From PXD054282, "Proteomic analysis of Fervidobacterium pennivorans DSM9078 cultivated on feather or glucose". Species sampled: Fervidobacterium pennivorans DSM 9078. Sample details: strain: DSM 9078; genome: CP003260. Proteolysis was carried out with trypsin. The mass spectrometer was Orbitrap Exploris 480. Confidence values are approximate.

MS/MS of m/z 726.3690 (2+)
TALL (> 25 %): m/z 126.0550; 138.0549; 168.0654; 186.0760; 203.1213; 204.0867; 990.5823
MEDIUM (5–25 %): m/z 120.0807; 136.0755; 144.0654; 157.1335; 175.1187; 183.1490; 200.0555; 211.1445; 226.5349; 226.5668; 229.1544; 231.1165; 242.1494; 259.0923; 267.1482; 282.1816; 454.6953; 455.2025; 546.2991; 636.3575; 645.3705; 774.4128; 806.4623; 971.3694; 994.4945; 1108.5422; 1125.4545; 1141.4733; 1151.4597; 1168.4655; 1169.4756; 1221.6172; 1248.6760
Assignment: MVINGYEVGGGSIR
Confidence: 99%
Lower-ranked matches: none
Modified residues: none
Matched intensity: 21%
Protein: Aspartate--tRNA ligase (aspS, H9UEJ4)
Observed mass: 1450.723 Da
Interpreted peaks: 136.08: imm(Y) | 175.12: y1 | 203.12: a2 | 231.12: b2 | 546.30: y6 | 645.37: y7 | 774.41: y8 | 994.49: y10 | 1108.54: y11 | 1221.62: y12